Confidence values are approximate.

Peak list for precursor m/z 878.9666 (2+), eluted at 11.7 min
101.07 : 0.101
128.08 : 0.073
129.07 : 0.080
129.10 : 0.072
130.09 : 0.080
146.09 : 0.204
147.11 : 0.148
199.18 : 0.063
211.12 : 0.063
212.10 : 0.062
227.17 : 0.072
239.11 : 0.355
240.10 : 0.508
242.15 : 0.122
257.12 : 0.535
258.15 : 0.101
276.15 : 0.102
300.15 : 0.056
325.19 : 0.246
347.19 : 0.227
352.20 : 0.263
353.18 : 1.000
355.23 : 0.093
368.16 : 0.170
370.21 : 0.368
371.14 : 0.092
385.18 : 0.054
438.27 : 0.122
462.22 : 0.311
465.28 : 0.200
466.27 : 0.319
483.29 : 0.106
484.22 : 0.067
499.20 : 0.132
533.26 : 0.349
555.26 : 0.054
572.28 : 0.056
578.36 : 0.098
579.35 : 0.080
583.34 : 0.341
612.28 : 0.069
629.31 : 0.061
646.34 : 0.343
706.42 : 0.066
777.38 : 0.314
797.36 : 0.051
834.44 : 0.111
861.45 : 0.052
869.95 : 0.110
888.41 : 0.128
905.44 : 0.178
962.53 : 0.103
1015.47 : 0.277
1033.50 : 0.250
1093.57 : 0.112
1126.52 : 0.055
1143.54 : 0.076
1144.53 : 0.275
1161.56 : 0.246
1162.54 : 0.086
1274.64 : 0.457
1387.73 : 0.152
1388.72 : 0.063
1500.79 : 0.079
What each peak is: 147.11 y1, 276.15 y2, 347.19 y3, 462.22 y4, 533.26 y5, 646.34 y6, 777.38 y7, 905.44 y8, 1033.50 y9, 1161.56 y10, 1274.64 y11, 1387.73 y12, 257.12 b2, 370.21 b3, 483.29 b4, 129.10 y1-H2O, 130.09 y1-NH3, 629.31 y6-NH3, 888.41 y8-NH3, 1143.54 y10-H2O, 1144.53 y10-NH3, 572.28 y10-H2O²⁺, 239.11 b2-H2O, 240.10 b2-NH3, 352.20 b3-H2O, 353.18 b3-NH3, 465.28 b4-H2O, 466.27 b4-NH3, 578.36 b5-H2O, 579.35 b5-NH3, 706.42 b6-H2O, 962.53 b8-H2O, 1093.57 b9-H2O, 101.07 a1, 199.18 internal-LL-CO, 227.17 internal-LL, 242.15 internal-QL, 300.15 internal-LAD, 355.23 internal-QLL, 385.18 internal-QQQ
Candidate sequences:
  QQLLLQQQMLADAEK (99%)
Mods: none
Calculated monoisotopic mass: 1755.9189 Da
Share of listed intensity explained: 75%
Backbone bonds with an ion: 13 of 14
Measured neutral mass: 1755.919 Da
Order not fixed by the main ion series: none

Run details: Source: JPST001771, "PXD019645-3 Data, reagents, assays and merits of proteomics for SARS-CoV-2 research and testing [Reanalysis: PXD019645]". Experimental condition: material: cells. Protein cleavage by trypsin. MS instrument: Orbitrap Fusion Lumos.